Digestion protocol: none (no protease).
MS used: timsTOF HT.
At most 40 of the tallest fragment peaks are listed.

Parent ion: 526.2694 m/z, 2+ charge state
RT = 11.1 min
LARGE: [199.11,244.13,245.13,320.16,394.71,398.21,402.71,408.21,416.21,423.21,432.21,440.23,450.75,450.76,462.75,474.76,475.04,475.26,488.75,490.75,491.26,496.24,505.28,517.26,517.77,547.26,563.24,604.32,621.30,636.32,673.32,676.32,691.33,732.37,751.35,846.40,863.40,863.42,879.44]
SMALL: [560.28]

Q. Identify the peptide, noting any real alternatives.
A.
- ATKDMGKMLG (very high)

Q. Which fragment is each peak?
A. 320.16: y3 | 505.28: y5 | 636.32: y6 | 751.35: y7 | 879.44: y8 | 440.23: y8(2+) | 490.75: y9(2+) | 416.21: b4 | 547.26: b5 | 732.37: b7 | 863.42: b8 | 432.21: b8(2+) | 488.75: b9(2+) | 398.21: b4-18 | 423.21: b8-18(2+) | 517.26: p-18(2+) | 245.13: int. ML | 517.77: p-18(2+) iso1

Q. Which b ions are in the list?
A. b4, b5, b7, b8 and b9.